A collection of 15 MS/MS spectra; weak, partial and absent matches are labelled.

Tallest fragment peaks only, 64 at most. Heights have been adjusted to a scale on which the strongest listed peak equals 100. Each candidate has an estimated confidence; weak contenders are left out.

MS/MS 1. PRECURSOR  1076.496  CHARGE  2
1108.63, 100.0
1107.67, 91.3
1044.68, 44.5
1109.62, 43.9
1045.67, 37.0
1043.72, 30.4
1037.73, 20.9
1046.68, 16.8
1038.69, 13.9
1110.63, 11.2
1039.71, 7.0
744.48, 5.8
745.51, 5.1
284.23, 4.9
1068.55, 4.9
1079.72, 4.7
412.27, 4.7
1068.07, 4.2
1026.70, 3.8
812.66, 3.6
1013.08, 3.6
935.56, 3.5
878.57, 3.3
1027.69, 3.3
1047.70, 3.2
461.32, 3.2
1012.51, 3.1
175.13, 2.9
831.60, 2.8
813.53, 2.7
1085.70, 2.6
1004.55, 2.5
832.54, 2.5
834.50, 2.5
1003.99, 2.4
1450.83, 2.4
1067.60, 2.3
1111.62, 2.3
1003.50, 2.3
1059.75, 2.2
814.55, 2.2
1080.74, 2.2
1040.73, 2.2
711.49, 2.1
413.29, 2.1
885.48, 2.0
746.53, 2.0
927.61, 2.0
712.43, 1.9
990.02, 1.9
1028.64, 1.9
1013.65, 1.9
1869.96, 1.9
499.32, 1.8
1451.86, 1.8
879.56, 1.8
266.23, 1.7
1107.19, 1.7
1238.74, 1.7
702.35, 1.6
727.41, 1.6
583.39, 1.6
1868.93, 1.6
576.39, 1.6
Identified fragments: 284.23 [y2], 583.39 [y5], 1450.83 [y12], 702.35 [b5], 885.48 [b14++], 1868.93 [b15], 266.23 [y2-H2O], 1108.63 [y9-NH3], 1067.60 [precursor-H2O++], 1109.62 [y9-NH3 isotope], 1451.86 [y12 isotope], 1869.96 [b15 isotope]
Match: FQEHC[Carbamidomethyl]PDLERQEAEVHK
Estimated confidence: 99%
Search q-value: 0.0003; Protein's organism: Homo sapiens; Measured neutral mass: 2150.977 Da

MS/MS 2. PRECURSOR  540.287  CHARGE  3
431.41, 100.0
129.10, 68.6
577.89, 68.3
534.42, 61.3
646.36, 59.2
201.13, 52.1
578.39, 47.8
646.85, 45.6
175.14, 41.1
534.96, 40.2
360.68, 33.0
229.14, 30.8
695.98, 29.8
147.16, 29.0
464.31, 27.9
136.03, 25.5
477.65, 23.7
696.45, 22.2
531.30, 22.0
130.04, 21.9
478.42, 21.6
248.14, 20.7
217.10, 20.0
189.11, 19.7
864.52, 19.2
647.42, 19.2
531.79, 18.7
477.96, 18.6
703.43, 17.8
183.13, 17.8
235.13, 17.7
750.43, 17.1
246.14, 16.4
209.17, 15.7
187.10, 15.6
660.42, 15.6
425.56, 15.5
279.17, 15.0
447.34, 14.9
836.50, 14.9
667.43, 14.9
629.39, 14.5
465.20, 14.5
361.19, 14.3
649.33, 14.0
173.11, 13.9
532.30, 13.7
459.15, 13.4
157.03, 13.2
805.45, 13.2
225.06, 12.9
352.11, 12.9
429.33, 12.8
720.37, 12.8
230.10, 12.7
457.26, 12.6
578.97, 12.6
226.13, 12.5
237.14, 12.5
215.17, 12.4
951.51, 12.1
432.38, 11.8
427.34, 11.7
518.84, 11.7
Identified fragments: 175.14 [y1], 720.37 [y5], 360.68 [y5++], 429.33 [y6++], 477.96 [y7++], 577.89 [y9++], 646.36 [y10++], 431.41 [y10+++], 695.98 [y11++], 229.14 [b2], 201.13 [a2], 136.03 [imm. Y]
Match: EVVHSIPHPEYRR
Estimated confidence: 99%
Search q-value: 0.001; Protein's organism: Homo sapiens; Measured neutral mass: 1617.839 Da

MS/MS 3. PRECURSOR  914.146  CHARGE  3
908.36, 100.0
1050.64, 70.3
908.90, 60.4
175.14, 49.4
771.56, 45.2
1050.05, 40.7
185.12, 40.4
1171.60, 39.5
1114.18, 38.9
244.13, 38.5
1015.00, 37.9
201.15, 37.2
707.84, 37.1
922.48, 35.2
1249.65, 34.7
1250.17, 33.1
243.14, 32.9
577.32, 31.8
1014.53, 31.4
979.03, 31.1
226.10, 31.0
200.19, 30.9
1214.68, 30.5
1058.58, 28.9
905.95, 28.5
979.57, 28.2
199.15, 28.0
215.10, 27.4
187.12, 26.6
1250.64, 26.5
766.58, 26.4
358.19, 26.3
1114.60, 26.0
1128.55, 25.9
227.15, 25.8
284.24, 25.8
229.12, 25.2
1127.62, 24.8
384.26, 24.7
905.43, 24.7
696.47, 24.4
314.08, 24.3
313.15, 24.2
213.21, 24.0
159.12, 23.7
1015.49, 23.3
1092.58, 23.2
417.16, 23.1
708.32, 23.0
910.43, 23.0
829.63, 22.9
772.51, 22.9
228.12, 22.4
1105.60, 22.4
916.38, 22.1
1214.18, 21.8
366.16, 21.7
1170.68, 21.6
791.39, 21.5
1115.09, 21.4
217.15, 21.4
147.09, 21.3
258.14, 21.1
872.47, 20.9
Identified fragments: 147.09 [y1], 417.16 [y4], 922.48 [y17++], 979.03 [y18++], 1015.00 [y19++], 1050.05 [y20++], 1114.18 [y21++], 1170.68 [y22++], 1214.18 [y23++], 1249.65 [y24++], 243.14 [b2], 314.08 [b3], 200.19 [y2-H2O], 226.10 [b2-NH3], 215.10 [a2], 908.36 [precursor-H2O+++]
Match: QNASLQAAITDAEQRGELALKDAQAK
Estimated confidence: 90%
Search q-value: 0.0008; Protein's organism: Homo sapiens; Measured neutral mass: 2739.416 Da

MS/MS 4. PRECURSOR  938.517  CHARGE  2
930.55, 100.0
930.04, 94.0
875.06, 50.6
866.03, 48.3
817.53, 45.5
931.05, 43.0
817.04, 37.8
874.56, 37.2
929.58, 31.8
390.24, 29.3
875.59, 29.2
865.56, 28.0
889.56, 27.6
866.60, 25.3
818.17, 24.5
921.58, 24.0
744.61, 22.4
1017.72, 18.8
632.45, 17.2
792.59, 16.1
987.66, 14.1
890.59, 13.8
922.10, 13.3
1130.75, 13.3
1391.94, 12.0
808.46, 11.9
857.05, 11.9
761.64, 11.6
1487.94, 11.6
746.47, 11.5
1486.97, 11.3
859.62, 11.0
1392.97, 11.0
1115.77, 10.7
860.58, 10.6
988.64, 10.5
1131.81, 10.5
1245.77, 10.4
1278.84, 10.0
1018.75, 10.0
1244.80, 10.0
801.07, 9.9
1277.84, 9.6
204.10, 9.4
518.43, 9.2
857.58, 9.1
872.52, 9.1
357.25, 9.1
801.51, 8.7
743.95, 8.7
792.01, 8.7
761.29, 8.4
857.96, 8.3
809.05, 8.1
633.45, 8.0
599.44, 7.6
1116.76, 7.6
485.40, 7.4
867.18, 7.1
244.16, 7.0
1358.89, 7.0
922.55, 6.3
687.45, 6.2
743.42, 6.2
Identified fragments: 1130.75 [y10], 1277.84 [y11], 599.44 [b5], 746.47 [b6], 874.56 [b8], 1486.97 [y13-NH3], 929.58 [precursor-H2O++], 1131.81 [y10 isotope], 1487.94 [y13-NH3 isotope]
Match: LC[Carbamidomethyl]VLLM[Oxidation]GAAWVLC[Carbamidomethyl]LLK
Estimated confidence: 45%
Measured neutral mass: 1875.019 Da

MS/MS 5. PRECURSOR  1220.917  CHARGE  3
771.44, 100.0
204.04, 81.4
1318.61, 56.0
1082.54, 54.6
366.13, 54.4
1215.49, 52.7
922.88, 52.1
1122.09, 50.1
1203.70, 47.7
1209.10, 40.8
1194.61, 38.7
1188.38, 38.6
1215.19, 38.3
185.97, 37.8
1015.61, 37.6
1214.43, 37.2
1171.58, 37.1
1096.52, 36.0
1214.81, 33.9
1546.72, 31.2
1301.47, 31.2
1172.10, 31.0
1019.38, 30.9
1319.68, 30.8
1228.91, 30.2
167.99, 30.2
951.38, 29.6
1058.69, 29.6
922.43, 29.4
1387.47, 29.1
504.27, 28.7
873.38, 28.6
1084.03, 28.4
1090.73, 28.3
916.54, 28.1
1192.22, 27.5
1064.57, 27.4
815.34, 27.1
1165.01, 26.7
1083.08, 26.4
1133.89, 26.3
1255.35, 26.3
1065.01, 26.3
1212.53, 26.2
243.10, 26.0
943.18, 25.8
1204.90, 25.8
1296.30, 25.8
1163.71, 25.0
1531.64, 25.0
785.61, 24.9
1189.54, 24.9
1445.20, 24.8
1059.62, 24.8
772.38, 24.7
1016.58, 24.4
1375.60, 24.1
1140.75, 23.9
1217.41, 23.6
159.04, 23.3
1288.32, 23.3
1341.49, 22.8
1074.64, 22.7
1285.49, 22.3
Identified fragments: 504.27 [y4], 771.44 [y7], 1058.69 [y10], 1531.64 [y14], 916.54 [y25+++], 243.10 [b2], 1171.58 [b9], 1387.47 [b11-H2O], 943.18 [b16-H2O++], 1172.10 [y22++ or b20++], 1318.61 [y12 or b10], 1215.19 [precursor-H2O+++], 772.38 [y7 isotope], 1059.62 [y10 isotope]
Match: KNHEEEM[Oxidation]KEFSNQVVGQVNVEMDATPGIDLTR
Estimated confidence: 90%
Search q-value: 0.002; Protein's organism: Homo sapiens; Measured neutral mass: 3659.729 Da

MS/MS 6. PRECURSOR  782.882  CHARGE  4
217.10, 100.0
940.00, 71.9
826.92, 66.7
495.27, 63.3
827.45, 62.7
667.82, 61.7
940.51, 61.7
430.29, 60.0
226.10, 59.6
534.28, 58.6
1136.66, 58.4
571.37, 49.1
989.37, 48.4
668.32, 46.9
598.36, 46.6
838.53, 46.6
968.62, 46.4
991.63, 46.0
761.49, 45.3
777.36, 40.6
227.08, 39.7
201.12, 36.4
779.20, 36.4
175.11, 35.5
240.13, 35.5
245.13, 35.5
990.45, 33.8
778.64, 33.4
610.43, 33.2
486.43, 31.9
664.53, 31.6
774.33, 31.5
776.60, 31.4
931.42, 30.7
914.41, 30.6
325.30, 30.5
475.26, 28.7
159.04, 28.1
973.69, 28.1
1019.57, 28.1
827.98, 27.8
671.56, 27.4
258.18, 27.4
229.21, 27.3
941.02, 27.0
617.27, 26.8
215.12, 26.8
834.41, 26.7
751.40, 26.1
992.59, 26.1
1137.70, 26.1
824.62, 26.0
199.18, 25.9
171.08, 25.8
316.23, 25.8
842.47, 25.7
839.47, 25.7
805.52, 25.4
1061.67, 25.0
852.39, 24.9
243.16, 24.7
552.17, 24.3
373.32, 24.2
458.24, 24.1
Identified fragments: 175.11 [y1], 534.28 [y5], 671.56 [y6], 834.41 [y7], 826.92 [y14++], 940.00 [y16++], 258.18 [b2], 373.32 [b3], 486.43 [b4], 617.27 [b5], 215.12 [y2-NH3], 458.24 [a4]
Match: EKDIMDLYNQPEPVKSFLFYHSQSGR
Estimated confidence: 90%
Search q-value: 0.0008; Protein's organism: Homo sapiens; Measured neutral mass: 3127.499 Da

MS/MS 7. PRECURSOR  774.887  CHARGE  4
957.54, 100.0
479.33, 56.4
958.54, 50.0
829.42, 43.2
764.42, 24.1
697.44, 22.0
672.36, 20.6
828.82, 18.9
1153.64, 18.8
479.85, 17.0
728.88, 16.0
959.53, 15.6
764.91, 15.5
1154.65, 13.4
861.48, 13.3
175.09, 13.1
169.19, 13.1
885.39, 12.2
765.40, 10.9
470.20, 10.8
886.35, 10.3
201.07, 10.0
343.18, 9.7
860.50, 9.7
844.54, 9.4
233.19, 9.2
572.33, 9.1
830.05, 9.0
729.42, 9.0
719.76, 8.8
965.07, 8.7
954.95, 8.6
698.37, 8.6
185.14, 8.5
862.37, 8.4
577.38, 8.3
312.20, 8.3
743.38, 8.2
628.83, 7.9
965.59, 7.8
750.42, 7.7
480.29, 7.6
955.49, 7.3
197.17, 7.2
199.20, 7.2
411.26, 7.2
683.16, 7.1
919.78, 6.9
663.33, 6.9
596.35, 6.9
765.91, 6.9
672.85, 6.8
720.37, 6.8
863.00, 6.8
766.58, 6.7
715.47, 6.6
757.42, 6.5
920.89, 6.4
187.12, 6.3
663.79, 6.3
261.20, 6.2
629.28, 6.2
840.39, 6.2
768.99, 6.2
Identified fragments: 175.09 [y1], 312.20 [y2], 697.44 [y6], 860.50 [y7], 957.54 [y8], 479.33 [y8++], 1153.64 [y10], 577.38 [y10++], 750.42 [b6], 572.33 [b9++], 628.83 [b10++], 672.36 [b11++], 728.88 [b12++], 764.42 [b13++], 885.39 [b15++], 698.37 [y6 isotope], 958.54 [y8 isotope], 1154.65 [y10 isotope]
Match: YKHPSHDYDISLAELSSPVPYTNAVHR
Estimated confidence: 99%
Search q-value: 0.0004; Protein's organism: Homo sapiens; Measured neutral mass: 3095.519 Da

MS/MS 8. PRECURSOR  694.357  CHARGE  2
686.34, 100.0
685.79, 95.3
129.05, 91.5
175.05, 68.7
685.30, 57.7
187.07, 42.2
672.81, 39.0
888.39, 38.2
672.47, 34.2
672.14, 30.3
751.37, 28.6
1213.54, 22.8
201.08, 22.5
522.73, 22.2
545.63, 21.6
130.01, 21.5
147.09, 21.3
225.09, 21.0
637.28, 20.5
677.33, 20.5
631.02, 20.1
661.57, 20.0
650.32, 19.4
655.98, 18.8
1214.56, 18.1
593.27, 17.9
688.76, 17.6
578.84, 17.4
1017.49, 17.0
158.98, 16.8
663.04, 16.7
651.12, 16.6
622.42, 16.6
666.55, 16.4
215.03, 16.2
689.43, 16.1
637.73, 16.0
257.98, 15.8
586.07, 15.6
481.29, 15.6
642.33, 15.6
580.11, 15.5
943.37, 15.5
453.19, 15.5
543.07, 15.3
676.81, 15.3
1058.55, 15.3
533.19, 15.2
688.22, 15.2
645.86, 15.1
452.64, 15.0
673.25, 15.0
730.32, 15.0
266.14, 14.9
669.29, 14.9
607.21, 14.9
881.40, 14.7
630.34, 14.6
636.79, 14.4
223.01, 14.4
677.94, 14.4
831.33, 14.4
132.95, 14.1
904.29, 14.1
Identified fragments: 175.05 [y1], 888.39 [y7], 1017.49 [y8], 215.03 [b2], 1213.54 [b10], 533.19 [y4-NH3], 187.07 [a2], 637.28 [y5 or b5], 751.37 [y6 or b6], 685.79 [precursor-H2O++], 686.34 [precursor-NH3++], 1214.56 [b10 isotope]
Match: TLREHNSFVER
Estimated confidence: 99%
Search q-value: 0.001; Protein's organism: Homo sapiens; Measured neutral mass: 1386.699 Da

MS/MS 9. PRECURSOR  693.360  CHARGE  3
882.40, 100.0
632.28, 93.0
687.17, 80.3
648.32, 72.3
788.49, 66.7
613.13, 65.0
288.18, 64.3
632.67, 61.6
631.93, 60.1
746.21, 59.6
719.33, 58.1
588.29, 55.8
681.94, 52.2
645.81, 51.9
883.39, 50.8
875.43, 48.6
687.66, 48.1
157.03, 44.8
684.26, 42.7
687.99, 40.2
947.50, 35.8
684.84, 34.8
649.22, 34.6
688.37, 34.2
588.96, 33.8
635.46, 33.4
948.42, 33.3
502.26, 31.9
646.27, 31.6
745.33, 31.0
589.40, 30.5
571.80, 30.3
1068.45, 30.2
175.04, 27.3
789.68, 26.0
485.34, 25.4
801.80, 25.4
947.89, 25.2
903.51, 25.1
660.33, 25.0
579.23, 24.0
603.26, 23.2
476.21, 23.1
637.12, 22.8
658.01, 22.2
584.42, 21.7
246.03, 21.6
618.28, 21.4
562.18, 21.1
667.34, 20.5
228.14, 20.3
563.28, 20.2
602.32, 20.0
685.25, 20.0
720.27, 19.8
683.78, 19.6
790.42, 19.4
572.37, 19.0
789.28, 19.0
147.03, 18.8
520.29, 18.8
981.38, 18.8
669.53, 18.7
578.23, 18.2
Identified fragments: 175.04 [y1], 288.18 [y2], 618.28 [y5], 875.43 [y7], 502.26 [y8++], 588.29 [y10++], 645.81 [y11++], 745.33 [y13++], 801.80 [y14++], 613.13 [y16+++], 947.50 [y17++], 632.28 [y17+++], 476.21 [b5], 660.33 [b7], 788.49 [b8], 903.51 [b9], 602.32 [b12++], 667.34 [b13++], 635.46 [b18+++], 579.23 [y10-H2O++], 658.01 [b13-H2O++], 157.03 [a2 or y1-H2O], 687.66 [precursor-H2O+++]
Match: AIGPHLAKDGDKEQNSELR
Estimated confidence: 99%
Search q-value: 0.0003; Protein's organism: Homo sapiens; Measured neutral mass: 2077.058 Da

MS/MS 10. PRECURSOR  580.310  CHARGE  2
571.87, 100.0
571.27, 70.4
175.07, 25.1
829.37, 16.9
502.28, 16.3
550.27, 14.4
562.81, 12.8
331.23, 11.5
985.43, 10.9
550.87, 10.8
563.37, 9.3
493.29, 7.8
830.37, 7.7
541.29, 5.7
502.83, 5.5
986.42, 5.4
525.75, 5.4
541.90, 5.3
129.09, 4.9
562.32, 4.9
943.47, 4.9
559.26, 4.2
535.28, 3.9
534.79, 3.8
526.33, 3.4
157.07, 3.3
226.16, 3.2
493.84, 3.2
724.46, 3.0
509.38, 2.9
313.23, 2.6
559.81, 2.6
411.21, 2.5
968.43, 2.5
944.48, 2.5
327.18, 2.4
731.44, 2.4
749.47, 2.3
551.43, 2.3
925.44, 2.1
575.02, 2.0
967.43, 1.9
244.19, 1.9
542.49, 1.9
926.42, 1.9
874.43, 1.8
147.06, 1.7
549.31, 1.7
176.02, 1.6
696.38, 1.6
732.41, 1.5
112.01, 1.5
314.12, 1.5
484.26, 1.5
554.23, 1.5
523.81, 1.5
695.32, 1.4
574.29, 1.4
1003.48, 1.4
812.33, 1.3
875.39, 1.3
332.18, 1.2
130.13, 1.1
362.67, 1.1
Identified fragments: 175.07 [y1], 331.23 [y2], 502.28 [y8++], 829.37 [b7], 985.43 [b8], 157.07 [y1-H2O], 313.23 [y2-H2O], 541.29 [b4-NH3], 968.43 [b8-NH3], 129.09 [a1], 571.27 [precursor-H2O++], 830.37 [b7 isotope]
Match: RQIC[Carbamidomethyl]VGDRR
Estimated confidence: 90%
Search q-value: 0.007; Protein's organism: Homo sapiens; Measured neutral mass: 1158.605 Da

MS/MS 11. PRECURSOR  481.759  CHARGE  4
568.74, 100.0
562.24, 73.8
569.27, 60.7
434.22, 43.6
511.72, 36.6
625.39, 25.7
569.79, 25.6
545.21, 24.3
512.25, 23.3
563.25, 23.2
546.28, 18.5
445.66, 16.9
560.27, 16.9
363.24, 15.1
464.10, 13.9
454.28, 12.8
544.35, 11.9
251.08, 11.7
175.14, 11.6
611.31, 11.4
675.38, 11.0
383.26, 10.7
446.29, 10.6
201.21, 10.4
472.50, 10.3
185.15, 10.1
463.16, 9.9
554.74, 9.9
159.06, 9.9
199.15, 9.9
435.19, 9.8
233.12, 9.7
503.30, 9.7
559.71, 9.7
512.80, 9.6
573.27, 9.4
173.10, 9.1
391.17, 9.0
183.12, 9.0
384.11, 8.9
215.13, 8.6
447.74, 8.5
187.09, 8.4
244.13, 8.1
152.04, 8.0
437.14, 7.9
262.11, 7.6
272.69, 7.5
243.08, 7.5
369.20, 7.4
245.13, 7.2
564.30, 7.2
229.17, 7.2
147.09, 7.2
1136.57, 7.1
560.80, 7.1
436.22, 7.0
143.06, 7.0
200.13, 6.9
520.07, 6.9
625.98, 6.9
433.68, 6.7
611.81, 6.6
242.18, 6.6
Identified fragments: 175.14 [y1], 262.11 [y2], 363.24 [y3], 434.22 [y4], 562.24 [y5], 675.38 [y6], 391.17 [b6++], 447.74 [b7++], 511.72 [b8++], 1136.57 [b9], 568.74 [b9++], 625.39 [b10++], 244.13 [y2-H2O], 544.35 [y5-H2O], 229.17 [b2-H2O], 435.19 [y4 isotope], 563.25 [y5 isotope]
Match: MDHLRQLQNIIQATSR
Estimated confidence: 99%
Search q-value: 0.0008; Protein's organism: Homo sapiens; Measured neutral mass: 1923.007 Da

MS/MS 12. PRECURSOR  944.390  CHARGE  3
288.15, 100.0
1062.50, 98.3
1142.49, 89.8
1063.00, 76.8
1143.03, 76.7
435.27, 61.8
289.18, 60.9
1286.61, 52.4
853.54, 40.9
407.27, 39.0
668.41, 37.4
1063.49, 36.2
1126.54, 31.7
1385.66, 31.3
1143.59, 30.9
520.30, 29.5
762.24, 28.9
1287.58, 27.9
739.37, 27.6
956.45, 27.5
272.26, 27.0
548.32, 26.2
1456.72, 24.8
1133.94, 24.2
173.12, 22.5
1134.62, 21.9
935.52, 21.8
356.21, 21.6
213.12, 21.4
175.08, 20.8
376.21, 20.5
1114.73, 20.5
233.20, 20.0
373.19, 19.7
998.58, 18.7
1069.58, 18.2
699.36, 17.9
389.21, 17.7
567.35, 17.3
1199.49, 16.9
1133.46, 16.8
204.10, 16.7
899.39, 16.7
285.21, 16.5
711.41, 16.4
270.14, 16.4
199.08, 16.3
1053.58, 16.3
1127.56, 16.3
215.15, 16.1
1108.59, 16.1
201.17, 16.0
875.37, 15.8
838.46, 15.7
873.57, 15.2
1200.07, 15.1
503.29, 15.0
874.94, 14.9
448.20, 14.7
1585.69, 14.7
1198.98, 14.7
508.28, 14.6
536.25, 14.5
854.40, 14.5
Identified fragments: 175.08 [y1], 289.18 [y2], 567.35 [y4], 668.41 [y5], 1069.58 [y9], 1126.54 [y10], 1286.61 [y11], 1385.66 [y12], 1456.72 [y13], 1585.69 [y14], 875.37 [y15++], 956.45 [y16++], 1062.50 [y18++], 1142.49 [y19++], 762.24 [y19+++], 1199.49 [y20++], 173.12 [b2], 288.15 [b3], 435.27 [b4], 548.32 [b5], 272.26 [y2-NH3], 1108.59 [y10-H2O], 1053.58 [y18-H2O++], 270.14 [b3-H2O], 407.27 [a4], 520.30 [a5], 853.54 [y7 or b14++], 1127.56 [y10 isotope], 1287.58 [y11 isotope]
Match: DGDFIC[Carbamidomethyl]PDYYEAVC[Carbamidomethyl]GTDGKTYDNR
Estimated confidence: 99%
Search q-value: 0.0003; Protein's organism: Homo sapiens; Measured neutral mass: 2830.148 Da

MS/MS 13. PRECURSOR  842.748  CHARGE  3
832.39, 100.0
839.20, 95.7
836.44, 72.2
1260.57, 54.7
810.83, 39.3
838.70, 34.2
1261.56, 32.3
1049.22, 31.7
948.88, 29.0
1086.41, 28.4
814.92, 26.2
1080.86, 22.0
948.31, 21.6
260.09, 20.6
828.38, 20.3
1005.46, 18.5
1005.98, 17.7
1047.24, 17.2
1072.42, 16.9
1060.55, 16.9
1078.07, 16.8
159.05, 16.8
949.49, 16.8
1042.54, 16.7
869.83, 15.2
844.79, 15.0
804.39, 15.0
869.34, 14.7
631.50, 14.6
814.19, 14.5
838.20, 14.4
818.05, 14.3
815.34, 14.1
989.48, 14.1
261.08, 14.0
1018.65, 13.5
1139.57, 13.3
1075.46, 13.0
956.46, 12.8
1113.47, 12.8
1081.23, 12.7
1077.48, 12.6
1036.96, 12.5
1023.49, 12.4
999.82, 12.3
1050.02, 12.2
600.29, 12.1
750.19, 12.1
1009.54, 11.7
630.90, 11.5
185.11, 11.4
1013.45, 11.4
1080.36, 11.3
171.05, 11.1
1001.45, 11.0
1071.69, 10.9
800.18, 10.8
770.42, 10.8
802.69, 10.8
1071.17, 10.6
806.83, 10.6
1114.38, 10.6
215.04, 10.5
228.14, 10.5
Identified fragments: 1260.57 [y11], 630.90 [y11++], 869.83 [y16++], 948.88 [y18++], 1005.46 [y19++], 1113.47 [y21++], 171.05 [b2], 1080.36 [b11], 1075.46 [b21++], 828.38 [b9-H2O], 1261.56 [y11 isotope]
Match: GLMESISAGSFSVPGGHKLYMETK
Estimated confidence: 90%
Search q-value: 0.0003; Protein's organism: Homo sapiens; Measured neutral mass: 2525.222 Da

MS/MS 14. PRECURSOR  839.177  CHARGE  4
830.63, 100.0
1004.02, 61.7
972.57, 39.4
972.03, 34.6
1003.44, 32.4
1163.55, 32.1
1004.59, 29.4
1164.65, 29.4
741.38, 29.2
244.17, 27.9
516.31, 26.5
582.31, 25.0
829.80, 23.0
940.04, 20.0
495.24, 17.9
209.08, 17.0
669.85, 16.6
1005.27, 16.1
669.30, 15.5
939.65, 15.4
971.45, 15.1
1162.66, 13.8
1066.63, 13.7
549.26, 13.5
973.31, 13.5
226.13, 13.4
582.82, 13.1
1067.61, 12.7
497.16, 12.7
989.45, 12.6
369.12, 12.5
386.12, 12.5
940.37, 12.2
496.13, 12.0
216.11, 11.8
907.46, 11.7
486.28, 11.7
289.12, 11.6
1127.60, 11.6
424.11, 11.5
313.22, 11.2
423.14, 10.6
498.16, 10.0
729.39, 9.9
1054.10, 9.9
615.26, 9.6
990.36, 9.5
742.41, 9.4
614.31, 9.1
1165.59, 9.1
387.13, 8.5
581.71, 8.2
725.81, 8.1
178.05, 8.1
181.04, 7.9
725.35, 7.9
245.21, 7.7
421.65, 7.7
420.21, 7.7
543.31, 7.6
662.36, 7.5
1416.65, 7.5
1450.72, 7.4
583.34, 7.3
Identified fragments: 516.31 [y5], 741.38 [y7], 725.35 [y13++], 1003.44 [y18++], 907.46 [y24+++], 939.65 [y25+++], 972.03 [y26+++], 226.13 [b2], 313.22 [b3], 989.45 [b9], 209.08 [b2-NH3], 423.14 [b4-H2O], 424.11 [b4-NH3], 971.45 [b9-H2O], 742.41 [y7 isotope], 990.36 [b9 isotope]
Match: QPSQPPPQEIFVPTTKEPC[Carbamidomethyl]HSKVPQPGNTK
Estimated confidence: 90%
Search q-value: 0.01; Protein's organism: Homo sapiens; Measured neutral mass: 3352.679 Da

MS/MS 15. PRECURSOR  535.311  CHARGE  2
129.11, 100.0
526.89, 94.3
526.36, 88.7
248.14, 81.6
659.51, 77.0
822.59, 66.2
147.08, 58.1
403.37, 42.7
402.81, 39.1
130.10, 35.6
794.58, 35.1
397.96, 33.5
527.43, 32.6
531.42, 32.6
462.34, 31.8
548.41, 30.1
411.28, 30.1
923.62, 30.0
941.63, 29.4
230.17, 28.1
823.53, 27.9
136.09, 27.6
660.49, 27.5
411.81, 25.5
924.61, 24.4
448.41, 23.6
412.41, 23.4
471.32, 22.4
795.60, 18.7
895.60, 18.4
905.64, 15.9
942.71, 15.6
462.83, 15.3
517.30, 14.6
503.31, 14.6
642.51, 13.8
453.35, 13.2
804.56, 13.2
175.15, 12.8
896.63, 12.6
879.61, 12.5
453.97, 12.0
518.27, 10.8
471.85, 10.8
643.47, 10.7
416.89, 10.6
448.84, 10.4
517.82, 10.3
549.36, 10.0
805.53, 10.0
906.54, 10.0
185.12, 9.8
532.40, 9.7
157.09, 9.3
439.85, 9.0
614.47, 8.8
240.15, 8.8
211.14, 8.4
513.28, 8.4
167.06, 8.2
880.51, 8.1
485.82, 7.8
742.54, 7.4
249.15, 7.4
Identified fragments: 147.08 [y1], 248.14 [y2], 411.28 [y3], 403.37 [b3], 531.42 [b4], 659.51 [b5], 822.59 [b6], 923.62 [b7], 462.34 [b7++], 642.51 [b5-NH3], 804.56 [b6-H2O], 905.64 [b7-H2O], 129.11 [a1 or y1-H2O], 895.60 [y7-H2O or a7], 526.36 [precursor-H2O++], 136.09 [imm. Y], 532.40 [b4 isotope], 660.49 [b5 isotope], 823.53 [b6 isotope]
Match: RVFQKYTK
Estimated confidence: 99%
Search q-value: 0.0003; Protein's organism: Homo sapiens; Measured neutral mass: 1068.607 Da

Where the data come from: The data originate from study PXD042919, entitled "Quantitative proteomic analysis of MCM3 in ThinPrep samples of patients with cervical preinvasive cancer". Organism(s): Homo sapiens. Pilot clinical proteomics study testing whether proteins measured in residual ThinPrep cervical cytology samples (notably MCM3 and EVPL) can discriminate women with no lesion (NILM), ASC-US and low-grade lesion or worse (≥LSIL). These runs are the label-free DDA shotgun analyses of individual patient ThinPrep samples, measured in monthly batches on two Orbitrap instruments; targeted PRM was used for quantification. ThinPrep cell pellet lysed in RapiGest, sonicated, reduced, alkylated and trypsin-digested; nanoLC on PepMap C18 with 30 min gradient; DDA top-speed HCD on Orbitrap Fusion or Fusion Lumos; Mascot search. Enzyme: trypsin. The fragment scans are low resolution (about ±0.5 m/z).